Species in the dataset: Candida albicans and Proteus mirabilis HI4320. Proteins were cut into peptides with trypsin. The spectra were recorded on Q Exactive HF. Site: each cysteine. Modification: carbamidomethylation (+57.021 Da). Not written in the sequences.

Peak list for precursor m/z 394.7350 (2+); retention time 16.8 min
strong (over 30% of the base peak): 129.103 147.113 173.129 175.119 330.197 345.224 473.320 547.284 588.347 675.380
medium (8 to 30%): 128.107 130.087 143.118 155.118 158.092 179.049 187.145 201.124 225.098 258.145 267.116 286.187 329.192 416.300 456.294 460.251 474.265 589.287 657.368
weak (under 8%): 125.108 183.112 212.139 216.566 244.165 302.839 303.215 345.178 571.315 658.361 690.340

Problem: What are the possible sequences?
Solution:
  LSDGIRK (confidence 99%)

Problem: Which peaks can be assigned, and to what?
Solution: y1 147.113, y2 303.215, y3 416.300, y4 473.320, y5 588.347, y6 675.380, b2 201.124, y1-H2O 129.103, y1-NH3 130.087, y2-NH3 286.187, y4-NH3 456.294, y5-NH3 571.315, y6-H2O 657.368, y6-H2O^2+ 329.192, b2-H2O 183.112, a2 173.129

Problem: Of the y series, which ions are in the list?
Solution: y1, y2, y3, y4, y5 and y6.

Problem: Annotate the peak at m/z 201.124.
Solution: The m/z 201.124 peak is b2, meaning the first 2 residues (LS), charge 1+.